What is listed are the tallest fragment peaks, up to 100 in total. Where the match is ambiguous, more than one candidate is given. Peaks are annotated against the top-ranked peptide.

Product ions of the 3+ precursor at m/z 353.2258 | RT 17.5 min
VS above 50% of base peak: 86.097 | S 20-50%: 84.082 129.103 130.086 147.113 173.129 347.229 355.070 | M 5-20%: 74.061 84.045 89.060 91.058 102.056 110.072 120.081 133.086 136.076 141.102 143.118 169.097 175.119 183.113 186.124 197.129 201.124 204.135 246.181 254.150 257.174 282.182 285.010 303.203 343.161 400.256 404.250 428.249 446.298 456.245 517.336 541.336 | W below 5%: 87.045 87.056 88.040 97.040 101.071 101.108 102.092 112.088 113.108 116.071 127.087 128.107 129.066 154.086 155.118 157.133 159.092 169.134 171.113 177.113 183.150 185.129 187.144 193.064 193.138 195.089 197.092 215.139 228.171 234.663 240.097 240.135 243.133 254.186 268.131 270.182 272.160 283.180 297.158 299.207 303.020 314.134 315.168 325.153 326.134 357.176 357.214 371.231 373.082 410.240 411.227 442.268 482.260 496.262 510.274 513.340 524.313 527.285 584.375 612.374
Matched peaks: {"147.11": "y1 +K", "74.06": "y1 2+", "246.18": "y2 +V", "347.23": "y3 +T", "446.30": "y4 +V", "517.34": "y5 +A", "171.11": "b1 +(+57.02)-I", "299.21": "b2 +K", "428.25": "b3 +E", "541.34": "b4 +I", "612.37": "b5 +A", "129.10": "y1-H2O", "130.09": "y1-NH3", "228.17": "y2-H2O", "215.14": "y4-NH3 2+", "371.23": "y7-H2O 2+", "282.18": "b2-NH3", "141.10": "b2-H2O 2+", "410.24": "b3-H2O", "411.23": "b3-NH3", "524.31": "b4-NH3", "143.12": "a1", "400.26": "a3", "513.34": "a4", "584.38": "a5", "157.13": "internal IA-CO", "173.13": "internal VT-CO", "183.11": "internal VT-H2O", "185.13": "internal IA", "201.12": "internal VT", "243.13": "internal EI", "254.15": "internal AVT-H2O", "272.16": "internal AVT", "442.27": "internal KEIA", "84.05": "immonium E-H2O", "84.08": "immonium K-NH3", "86.10": "immonium L/I", "101.11": "immonium K", "102.06": "immonium E"}
Interpretation: (+57.02)-IKEIAVTVK, probability 80%; else IK(+57.02)EIAVTVK, probability 10%; else another sequence or form, probability 10%
The peaks do not settle the modification site.
Source protein: T-complex protein 1 subunit eta (CCT7, Q99832) | Position in protein: 136-144 | Species: Homo sapiens | Observed mass: 1056.656 Da

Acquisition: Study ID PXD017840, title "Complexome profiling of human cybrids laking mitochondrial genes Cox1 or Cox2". Sampled organism(s): Homo sapiens. Sample conditions: run type: fraction series; strain: 143B osteosarcoma-derived cybrid; genotype: lacking mitochondrial MT-CO1 (Cox1); extract: blue-native gel slice, in-gel tryptic digest; fraction: 36. For digestion, trypsin was used. For these measurements the instrument was Q Exactive and fragmentation was done by HCD.